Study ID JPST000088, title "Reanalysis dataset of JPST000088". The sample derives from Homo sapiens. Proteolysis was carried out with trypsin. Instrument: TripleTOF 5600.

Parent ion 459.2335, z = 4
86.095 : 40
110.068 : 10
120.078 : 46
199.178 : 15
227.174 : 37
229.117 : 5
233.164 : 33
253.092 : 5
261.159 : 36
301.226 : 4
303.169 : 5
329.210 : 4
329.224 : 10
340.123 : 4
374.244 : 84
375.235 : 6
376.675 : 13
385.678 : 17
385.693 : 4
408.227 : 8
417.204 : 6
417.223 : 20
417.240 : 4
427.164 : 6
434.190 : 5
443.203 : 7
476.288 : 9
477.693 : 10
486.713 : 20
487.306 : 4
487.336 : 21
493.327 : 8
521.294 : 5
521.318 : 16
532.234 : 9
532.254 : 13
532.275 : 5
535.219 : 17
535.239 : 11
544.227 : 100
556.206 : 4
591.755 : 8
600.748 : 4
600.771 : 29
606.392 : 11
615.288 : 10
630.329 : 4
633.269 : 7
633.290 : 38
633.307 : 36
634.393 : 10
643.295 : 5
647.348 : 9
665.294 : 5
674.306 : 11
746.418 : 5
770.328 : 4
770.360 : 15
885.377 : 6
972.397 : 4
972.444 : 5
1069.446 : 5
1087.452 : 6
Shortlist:
#1 ILFIFIDSDHTDNQR - 99%
Modified residues: none; Precursor mass error: -0.4 ppm; Cleavages seen: 11 of 14; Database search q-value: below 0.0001; Source protein: Protein disulfide-isomerase (P4HB, P07237); Order taken from the database: N13-R15
Assigned peaks:
86.095: immonium L/I
199.178: a2
227.174: b2
261.159: int LF
374.244: b3
376.675: y6-H2O^2+
385.678: y6^2+
408.227: int FIF
417.223: y3
434.190: y7-H2O^2+
443.203: y7^2+
486.713: y8^2+
487.336: b4
521.318: int LFIF
532.254: y4
535.219: y9-H2O^2+
544.227: y9^2+
591.755: y10-H2O^2+
600.771: y10^2+
615.288: y5-H2O
633.290: y5
634.393: b5
665.294: y11-H2O^2+
674.306: y11^2+
770.360: y6
885.377: y7
972.397: y8
1069.446: y9-H2O
1087.452: y9